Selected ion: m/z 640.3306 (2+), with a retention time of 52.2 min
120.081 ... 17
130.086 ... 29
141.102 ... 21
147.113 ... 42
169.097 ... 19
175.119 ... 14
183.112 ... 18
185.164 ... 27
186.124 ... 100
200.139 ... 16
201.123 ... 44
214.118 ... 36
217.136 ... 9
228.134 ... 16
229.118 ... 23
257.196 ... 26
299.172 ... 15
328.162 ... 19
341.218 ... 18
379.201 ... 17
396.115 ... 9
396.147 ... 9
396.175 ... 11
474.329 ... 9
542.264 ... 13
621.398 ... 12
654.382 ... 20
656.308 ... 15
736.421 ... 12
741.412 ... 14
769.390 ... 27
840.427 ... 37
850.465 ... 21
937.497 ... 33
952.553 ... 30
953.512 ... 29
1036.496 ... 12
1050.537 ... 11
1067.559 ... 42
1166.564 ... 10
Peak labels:
147.113	y1 +K
474.329	y4 +TLI
621.398	y5 +F
736.421	y6 +D
850.465	y7 +N
937.497	y8 +S
1166.564	y10 +DN
229.118	b2 +LD
130.086	y1-NH3
201.123	a2
120.081	imm F
Proposed peptide: LDNSNDFTLIK (0.99)
Formula: C56H90N14O20
Error: +0.8 ppm
Matched intensity: 28%
Bonds covered: 8 of 10
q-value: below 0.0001

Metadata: This one is from Schistosoma mansoni. Conditions of this sample: material: esophageal fragment of adult worm; time: adult, 45 days after mouse infection. The digesting enzyme was trypsin. Acquisition was done on Q Exactive HF.